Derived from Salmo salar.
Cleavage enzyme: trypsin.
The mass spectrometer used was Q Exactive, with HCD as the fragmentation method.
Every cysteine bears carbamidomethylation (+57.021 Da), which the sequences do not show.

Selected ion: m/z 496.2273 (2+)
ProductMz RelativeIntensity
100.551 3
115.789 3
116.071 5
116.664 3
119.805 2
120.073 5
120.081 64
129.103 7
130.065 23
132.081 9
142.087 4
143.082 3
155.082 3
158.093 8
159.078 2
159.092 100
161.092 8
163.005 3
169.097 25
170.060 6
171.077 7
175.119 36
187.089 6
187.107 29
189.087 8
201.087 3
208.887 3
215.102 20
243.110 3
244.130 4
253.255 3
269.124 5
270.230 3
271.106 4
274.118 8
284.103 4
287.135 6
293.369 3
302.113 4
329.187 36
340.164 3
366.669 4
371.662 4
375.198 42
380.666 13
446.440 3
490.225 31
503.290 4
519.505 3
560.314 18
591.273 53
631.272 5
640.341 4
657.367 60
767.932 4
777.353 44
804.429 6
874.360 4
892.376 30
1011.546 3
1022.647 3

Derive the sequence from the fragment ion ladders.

The precursor ion at m/z 496.2273 carries charge 2+, so its neutral mass is 990.440 Da.

y ladder (C-terminus first), start = water + proton (19.018):
y1 175.119: +156.101 = R
y3 375.198: +200.079 = possibly A + E (order not shown)
y4 490.225: +115.027 = D
y5 591.273: +101.048 = T
y6 777.353: +186.080 = W
y7 892.376: +115.023 = D
From the end of the y ladder to the whole peptide (MH+): 99.07 = V

Combined: VDWTD[200.079 Da]R. These steps give only the mass of each gap.

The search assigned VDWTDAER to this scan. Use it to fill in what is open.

The gap of 200.079 is AE, calculated 200.080.
Peptide mass: 990.441 Da (calculated).

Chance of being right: 0.99
Annotated peaks: y1-NH3 at 158.093, imm(W) at 159.092, y1 at 175.119, a2 at 187.107, int. AE at 201.087, b2 at 215.102, int. DW-CO at 274.118, y2-NH3 at 287.135, int. DW at 302.113, y3 at 375.198, y6-NH3^2 at 380.666, y4 at 490.225, y5 at 591.273, y6 at 777.353, y7-H2O at 874.360, y7 at 892.376